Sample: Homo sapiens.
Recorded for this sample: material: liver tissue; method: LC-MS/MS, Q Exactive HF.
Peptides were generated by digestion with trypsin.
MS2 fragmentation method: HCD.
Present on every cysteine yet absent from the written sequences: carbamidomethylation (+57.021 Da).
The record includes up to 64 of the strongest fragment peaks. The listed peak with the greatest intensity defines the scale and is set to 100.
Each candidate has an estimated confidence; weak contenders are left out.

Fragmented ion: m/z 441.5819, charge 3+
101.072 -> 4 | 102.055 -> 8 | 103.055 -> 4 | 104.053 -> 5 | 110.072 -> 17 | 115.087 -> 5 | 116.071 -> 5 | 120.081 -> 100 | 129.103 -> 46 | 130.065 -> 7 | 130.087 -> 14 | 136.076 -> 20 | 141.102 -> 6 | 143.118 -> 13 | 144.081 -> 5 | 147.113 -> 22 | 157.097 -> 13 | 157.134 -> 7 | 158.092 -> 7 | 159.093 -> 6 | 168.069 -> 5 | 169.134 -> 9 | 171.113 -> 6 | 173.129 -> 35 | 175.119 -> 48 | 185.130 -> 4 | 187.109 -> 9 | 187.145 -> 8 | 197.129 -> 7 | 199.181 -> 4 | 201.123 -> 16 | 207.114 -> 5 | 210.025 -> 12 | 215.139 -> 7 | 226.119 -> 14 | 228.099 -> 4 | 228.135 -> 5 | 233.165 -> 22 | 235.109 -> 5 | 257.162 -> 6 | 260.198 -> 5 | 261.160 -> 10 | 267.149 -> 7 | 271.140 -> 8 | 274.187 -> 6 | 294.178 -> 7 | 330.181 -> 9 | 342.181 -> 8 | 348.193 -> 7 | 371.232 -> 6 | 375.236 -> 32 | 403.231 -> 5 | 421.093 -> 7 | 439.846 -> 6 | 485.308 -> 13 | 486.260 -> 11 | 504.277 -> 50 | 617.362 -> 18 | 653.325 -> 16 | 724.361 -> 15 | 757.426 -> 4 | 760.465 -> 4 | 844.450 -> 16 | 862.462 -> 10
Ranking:
1. IFSLSGTLETVR, probability 0.99
Modified residues: none
Chemical formula: C59H99N15O19
Backbone bonds with an ion: 8 of 11
Source protein: Polymerase delta-interacting protein 2 (POLDIP2, Q9Y2S7)
Position in protein: 286-297
Taxon: Homo sapiens
Order not fixed by the main ion series: I1-F2, S5-T7
Peak assignments:
101.072 -> 4 ? | 102.055 -> 8 imm(E) | 103.055 -> 4 ? | 104.053 -> 5 ? | 110.072 -> 17 ? | 115.087 -> 5 ? | 116.071 -> 5 ? | 120.081 -> 100 imm(F) | 129.103 -> 46 ? | 130.065 -> 7 ? | 130.087 -> 14 ? | 136.076 -> 20 ? | 141.102 -> 6 ? | 143.118 -> 13 ? | 144.081 -> 5 ? | 147.113 -> 22 ? | 157.097 -> 13 ? | 157.134 -> 7 ? | 158.092 -> 7 y1-NH3 | 159.093 -> 6 ? | 168.069 -> 5 ? | 169.134 -> 9 ? | 171.113 -> 6 ? | 173.129 -> 35 internal-SL-CO | 175.119 -> 48 y1 | 185.130 -> 4 ? | 187.109 -> 9 ? | 187.145 -> 8 internal-TL-CO | 197.129 -> 7 internal-TL-H2O | 199.181 -> 4 ? | 201.123 -> 16 internal-SL | 207.114 -> 5 internal-FS-CO | 210.025 -> 12 ? | 215.139 -> 7 internal-TL | 226.119 -> 14 ? | 228.099 -> 4 ? | 228.135 -> 5 ? | 233.165 -> 22 a2 | 235.109 -> 5 internal-FS | 257.162 -> 6 y2-NH3 | 260.198 -> 5 ? | 261.160 -> 10 b2 | 267.149 -> 7 ? | 271.140 -> 8 ? | 274.187 -> 6 y2 | 294.178 -> 7 ? | 330.181 -> 9 b3-H2O | 342.181 -> 8 ? | 348.193 -> 7 b3 | 371.232 -> 6 ? | 375.236 -> 32 y3 | 403.231 -> 5 ? | 421.093 -> 7 ? | 439.846 -> 6 ? | 485.308 -> 13 ? | 486.260 -> 11 ? | 504.277 -> 50 y4 | 617.362 -> 18 y5 | 653.325 -> 16 ? | 724.361 -> 15 ? | 757.426 -> 4 y7-H2O | 760.465 -> 4 ? | 844.450 -> 16 y8-H2O | 862.462 -> 10 y8